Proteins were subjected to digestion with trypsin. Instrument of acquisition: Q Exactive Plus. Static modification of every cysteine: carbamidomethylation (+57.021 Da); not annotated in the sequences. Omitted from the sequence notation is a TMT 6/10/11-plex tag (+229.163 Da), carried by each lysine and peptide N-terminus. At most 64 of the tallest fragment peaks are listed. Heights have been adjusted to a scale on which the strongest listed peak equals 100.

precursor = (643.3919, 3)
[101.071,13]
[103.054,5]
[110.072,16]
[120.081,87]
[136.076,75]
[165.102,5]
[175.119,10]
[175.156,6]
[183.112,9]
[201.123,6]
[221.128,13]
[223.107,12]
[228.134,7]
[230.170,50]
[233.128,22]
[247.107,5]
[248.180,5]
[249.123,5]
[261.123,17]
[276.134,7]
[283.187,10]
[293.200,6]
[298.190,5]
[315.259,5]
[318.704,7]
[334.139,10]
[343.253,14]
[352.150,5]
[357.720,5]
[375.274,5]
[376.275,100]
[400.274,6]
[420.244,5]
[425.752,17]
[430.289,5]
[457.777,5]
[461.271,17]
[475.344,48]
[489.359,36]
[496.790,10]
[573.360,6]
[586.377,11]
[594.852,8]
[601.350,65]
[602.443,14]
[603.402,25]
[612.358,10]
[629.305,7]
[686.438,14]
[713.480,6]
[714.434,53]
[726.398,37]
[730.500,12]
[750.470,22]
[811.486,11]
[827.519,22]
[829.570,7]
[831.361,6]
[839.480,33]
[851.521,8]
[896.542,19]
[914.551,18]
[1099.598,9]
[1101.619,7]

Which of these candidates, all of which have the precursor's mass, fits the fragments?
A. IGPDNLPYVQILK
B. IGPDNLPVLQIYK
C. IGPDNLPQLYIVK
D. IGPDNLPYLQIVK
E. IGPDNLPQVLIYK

Chosen: A (IGPDNLPYVQILK).

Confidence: 99%
What each peak is: 101.071 Q immonium | 136.076 Y immonium | 230.170 whole tag | 315.259 a1 | 343.253 b1 | 376.275 y1 | 400.274 b2 | 489.359 y2 | 602.443 y3 | 612.358 b4 | 713.480 y4-NH3 | 726.398 b5 | 730.500 y4 | 811.486 a6 | 829.570 y5 | 839.480 b6 | 1099.598 b8
Probable second peptide in the scan: LSGNILSYTFQVK/3 at m/z 643.38, with 430.289 b2 | 475.344 y2 | 601.350 b4 | 603.402 y3 | 714.434 b5 | 750.470 y4 | 827.519 b6 | 851.521 y5 | 914.551 b7 | 1101.619 y7